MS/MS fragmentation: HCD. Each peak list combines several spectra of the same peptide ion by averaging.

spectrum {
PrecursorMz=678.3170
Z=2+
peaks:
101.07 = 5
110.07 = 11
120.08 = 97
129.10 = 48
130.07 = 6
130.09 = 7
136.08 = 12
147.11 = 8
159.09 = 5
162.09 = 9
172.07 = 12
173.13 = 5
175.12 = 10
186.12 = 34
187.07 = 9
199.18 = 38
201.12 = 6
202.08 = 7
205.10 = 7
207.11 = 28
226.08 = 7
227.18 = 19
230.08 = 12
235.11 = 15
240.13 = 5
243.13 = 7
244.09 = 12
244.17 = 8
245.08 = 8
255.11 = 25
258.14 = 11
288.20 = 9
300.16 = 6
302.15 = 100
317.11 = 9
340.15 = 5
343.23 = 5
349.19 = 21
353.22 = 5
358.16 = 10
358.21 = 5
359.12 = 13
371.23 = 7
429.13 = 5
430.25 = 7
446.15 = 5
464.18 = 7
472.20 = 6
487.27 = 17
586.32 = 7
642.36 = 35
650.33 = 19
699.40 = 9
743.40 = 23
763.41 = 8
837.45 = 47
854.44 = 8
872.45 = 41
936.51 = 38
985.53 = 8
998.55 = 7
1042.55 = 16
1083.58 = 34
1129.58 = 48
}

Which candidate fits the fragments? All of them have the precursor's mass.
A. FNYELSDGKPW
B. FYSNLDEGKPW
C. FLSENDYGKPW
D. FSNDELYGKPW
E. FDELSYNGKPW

Answer: D

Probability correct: 0.99
Peak identities: 205.10: y1 +W | 302.15: y2 +P | 430.25: y3 +K | 487.27: y4 +G | 650.33: y5 +Y | 763.41: y6 +L | 235.11: b2 +FS | 464.18: b4 +ND | 207.11: a2 | 317.11: int(SND) | 340.15: int(DEL-H2O) | 349.19: int(YGK) | 358.16: int(DEL) | 359.12: int(NDE) | 446.15: int(SNDE) | 472.20: int(NDEL) | 120.08: immonium F | 136.08: immonium Y | 159.09: immonium W